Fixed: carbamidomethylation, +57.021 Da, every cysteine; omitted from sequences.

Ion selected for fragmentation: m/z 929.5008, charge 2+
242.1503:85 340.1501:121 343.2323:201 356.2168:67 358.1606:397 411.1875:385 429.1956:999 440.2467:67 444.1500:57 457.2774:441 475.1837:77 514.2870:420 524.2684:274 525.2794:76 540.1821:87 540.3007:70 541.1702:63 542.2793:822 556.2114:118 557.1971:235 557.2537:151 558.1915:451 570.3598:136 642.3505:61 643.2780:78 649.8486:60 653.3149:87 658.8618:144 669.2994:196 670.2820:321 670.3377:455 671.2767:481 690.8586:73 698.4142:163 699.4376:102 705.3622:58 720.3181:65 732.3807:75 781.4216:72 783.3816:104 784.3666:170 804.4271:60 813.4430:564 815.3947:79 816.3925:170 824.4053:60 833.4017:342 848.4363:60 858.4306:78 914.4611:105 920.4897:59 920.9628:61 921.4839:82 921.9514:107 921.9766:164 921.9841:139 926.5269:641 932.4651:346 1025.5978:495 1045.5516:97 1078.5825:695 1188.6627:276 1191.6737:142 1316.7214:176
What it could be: {"ELDAIQYVIDQINPVK": 0.99}
Modified residues: none
Calculated mass: 1856.9884 Da
Precursor error: -0.7 ppm
Explained intensity: 62%
Cleavages seen: 11 of 15
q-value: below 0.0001
Peak identities: IQ internal at 242.1503 | b3-H2O at 340.1501 | y3 at 343.2323 | b3 at 358.1606 | b4-H2O at 411.1875 | b4 at 429.1956 | y4-NH3 at 440.2467 | y4 at 457.2774 | a5 at 514.2870 | b5-H2O at 524.2684 | b5 at 542.2793 | y5 at 570.3598 | y11-H2O 2+ at 649.8486 | b6-NH3 at 653.3149 | y11 2+ at 658.8618 | b6 at 670.3377 | y6 at 698.4142 | y7 at 813.4430 | b7-H2O at 815.3947 | b7 at 833.4017 | b8-H2O at 914.4611 | p-H2O 2+ at 920.4897 | y8 at 926.5269 | b8 at 932.4651 | y9 at 1025.5978 | b9 at 1045.5516 | y10 at 1188.6627 | y11 at 1316.7214

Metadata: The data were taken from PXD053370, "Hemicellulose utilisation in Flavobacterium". The sample comes from Flavobacterium sp. F52. Sample conditions: strain: DSM2064 (UW101); material: whole cells; medium: minimal A medium with glucose. Protease for the digest: trypsin. Instrument | Orbitrap Fusion.